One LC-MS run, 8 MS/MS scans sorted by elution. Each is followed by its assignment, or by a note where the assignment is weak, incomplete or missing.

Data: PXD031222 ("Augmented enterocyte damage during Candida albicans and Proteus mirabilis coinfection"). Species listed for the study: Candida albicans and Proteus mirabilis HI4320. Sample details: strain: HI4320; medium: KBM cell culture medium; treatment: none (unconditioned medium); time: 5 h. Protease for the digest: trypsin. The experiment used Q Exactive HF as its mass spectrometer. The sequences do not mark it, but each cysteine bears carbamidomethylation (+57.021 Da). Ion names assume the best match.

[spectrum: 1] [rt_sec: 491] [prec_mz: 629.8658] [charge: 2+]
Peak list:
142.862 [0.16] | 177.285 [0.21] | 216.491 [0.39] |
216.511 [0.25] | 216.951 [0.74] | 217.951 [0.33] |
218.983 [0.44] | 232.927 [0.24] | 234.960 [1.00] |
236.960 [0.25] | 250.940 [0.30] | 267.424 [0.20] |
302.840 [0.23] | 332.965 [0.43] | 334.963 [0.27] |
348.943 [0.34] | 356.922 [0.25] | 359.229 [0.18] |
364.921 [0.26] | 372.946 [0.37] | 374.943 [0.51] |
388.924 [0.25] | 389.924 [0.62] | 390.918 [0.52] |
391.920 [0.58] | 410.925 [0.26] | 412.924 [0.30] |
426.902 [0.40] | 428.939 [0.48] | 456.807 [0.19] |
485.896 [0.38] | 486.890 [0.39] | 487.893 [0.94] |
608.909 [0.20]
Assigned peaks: none
Peptide: no reliable match
Neutral mass: 1257.717 Da

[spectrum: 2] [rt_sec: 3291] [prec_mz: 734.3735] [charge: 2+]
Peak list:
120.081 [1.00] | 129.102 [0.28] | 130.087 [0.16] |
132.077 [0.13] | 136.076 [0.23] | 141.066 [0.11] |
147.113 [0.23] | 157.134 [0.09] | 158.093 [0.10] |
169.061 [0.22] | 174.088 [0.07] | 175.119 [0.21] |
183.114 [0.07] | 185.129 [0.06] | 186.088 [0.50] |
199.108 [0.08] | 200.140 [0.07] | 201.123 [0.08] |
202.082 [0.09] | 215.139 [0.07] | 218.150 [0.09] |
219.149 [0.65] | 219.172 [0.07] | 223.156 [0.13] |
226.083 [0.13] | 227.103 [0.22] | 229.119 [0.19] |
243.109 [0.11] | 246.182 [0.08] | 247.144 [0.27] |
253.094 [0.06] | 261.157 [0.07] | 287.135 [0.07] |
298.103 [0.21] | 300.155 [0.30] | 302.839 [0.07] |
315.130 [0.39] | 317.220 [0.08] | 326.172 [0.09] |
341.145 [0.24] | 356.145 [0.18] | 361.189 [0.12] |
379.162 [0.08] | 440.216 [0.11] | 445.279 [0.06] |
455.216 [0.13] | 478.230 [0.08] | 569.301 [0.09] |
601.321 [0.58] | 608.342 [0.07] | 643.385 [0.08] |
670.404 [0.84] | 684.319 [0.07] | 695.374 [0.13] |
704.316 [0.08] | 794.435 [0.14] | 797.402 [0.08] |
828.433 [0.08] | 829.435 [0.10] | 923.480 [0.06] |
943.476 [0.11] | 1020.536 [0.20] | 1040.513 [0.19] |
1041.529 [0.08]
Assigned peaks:
mz,ion
147.113,y1+
246.182,y2+
601.321,y5+
943.476,y8+
186.088,b2+
315.130,b3+
129.102,y1-H2O+
130.087,y1-NH3+
169.061,b2-NH3+
298.103,b3-NH3+
158.093,a2+
287.135,a3+
326.172,internal-LPD
341.145,internal-PDQ
356.145,internal-PEE
440.216,internal-PDQV
455.216,internal-ELPD
Peptide: ANELPDQVPEEVK
P(correct): 95%
Alternative assignments: none
Mods: none; Monoisotopic mass: 1466.7253 Da; Mass error: +4.9 ppm; Protein match: Ribosomal protein uS12 methylthiotransferase RimO (rimO, B4F137); Residues: 344-356; Neutral mass: 1466.732 Da; Residues the ladder does not order: A1-N2, L4-P5, D6-V8, P9-E11

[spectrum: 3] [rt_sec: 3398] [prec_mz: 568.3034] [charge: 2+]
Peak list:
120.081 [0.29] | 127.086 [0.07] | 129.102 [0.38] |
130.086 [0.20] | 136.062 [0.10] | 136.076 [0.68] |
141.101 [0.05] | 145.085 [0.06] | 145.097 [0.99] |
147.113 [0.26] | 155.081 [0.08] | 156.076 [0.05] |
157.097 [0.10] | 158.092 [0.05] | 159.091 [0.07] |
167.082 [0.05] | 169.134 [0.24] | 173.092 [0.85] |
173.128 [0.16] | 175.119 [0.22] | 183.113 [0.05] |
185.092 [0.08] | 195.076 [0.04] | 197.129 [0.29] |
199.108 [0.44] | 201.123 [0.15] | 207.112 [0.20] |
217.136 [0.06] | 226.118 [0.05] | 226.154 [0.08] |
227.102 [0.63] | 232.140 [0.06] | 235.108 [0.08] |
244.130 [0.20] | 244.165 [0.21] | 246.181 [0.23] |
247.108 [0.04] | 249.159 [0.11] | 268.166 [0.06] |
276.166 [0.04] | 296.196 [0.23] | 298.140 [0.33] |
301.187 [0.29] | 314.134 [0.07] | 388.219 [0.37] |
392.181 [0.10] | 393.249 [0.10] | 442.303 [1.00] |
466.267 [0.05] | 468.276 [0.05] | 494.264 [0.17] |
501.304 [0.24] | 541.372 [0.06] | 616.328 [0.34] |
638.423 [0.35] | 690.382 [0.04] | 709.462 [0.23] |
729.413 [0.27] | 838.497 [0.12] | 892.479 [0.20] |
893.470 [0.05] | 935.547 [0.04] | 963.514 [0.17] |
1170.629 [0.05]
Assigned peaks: none
Peptide: no peptide assigned
Neutral mass: 1134.592 Da

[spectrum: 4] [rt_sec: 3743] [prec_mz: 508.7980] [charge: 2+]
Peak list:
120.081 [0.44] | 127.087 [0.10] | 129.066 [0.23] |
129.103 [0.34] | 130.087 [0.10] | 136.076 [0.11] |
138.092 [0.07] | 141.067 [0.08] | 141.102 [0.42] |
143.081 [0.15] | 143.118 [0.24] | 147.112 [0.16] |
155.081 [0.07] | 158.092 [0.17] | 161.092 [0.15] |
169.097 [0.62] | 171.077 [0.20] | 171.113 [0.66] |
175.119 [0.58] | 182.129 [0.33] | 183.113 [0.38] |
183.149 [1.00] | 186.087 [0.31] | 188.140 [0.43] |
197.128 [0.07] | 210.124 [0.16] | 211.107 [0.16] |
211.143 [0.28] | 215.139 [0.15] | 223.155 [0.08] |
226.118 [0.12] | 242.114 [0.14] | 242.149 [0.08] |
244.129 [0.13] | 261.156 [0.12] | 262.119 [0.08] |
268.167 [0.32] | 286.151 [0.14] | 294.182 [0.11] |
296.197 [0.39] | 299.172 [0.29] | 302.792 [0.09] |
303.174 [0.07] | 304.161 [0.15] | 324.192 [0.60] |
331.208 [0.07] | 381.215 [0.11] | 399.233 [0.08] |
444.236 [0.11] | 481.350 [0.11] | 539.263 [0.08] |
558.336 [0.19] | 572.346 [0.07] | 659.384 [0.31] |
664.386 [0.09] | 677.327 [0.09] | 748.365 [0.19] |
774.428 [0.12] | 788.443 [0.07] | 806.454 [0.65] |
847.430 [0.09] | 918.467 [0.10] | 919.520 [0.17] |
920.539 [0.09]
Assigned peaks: none
Peptide: not identified
Neutral mass: 1015.581 Da

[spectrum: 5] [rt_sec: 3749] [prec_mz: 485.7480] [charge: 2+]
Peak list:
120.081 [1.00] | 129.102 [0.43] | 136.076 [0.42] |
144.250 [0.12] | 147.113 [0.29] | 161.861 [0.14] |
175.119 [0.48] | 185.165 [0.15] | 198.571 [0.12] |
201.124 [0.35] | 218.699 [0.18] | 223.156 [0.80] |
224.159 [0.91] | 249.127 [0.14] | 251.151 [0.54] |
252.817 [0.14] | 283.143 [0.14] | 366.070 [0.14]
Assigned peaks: none
Peptide: unidentified
Neutral mass: 969.481 Da

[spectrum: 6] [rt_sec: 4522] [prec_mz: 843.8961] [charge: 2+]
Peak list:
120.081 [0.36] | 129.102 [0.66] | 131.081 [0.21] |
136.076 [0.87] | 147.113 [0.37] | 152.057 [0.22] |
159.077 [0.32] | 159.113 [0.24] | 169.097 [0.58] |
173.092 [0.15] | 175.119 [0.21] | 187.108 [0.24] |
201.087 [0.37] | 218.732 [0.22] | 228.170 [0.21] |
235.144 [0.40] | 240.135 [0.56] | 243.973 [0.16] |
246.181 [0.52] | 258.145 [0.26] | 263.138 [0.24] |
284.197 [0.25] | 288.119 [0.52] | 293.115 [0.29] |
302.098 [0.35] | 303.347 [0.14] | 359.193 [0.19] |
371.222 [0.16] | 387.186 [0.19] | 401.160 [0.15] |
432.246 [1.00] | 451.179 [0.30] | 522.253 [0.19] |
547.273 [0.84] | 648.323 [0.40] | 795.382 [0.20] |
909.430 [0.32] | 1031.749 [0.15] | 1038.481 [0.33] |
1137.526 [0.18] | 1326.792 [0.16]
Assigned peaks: none
Peptide: none found
Neutral mass: 1685.778 Da

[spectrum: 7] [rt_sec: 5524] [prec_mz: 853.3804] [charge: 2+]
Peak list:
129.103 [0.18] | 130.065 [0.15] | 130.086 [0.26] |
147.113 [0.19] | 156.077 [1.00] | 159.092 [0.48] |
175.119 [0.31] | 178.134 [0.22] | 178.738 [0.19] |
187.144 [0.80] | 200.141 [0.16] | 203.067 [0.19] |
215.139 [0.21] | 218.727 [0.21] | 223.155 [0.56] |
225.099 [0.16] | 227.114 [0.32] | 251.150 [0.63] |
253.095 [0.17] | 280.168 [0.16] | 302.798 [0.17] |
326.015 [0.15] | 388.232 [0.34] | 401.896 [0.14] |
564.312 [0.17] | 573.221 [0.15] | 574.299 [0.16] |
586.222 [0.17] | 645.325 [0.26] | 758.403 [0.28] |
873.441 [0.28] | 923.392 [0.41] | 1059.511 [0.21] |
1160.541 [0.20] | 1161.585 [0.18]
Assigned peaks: none
Peptide: unidentified
Neutral mass: 1704.746 Da

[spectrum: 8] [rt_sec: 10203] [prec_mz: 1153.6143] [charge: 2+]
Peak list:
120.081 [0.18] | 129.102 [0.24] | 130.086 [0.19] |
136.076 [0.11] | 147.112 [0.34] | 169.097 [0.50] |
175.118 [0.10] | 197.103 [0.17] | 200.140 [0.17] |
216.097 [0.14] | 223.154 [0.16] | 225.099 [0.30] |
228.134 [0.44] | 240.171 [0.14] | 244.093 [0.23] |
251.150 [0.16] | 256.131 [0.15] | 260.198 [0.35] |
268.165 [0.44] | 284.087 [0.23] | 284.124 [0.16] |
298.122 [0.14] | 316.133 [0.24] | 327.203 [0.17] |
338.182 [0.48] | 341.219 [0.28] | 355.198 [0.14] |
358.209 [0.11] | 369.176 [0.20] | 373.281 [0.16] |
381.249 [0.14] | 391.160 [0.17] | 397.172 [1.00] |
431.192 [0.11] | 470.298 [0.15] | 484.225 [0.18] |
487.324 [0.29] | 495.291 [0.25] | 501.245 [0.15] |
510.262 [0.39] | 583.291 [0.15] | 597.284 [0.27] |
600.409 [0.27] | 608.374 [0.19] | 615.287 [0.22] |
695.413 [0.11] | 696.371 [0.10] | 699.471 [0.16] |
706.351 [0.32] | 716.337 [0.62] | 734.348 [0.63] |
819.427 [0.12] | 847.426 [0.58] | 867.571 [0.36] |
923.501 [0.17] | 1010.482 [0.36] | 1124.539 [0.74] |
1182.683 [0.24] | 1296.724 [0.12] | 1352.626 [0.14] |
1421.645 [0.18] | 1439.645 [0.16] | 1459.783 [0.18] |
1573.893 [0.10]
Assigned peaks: none
Peptide: unassigned
Neutral mass: 2305.214 Da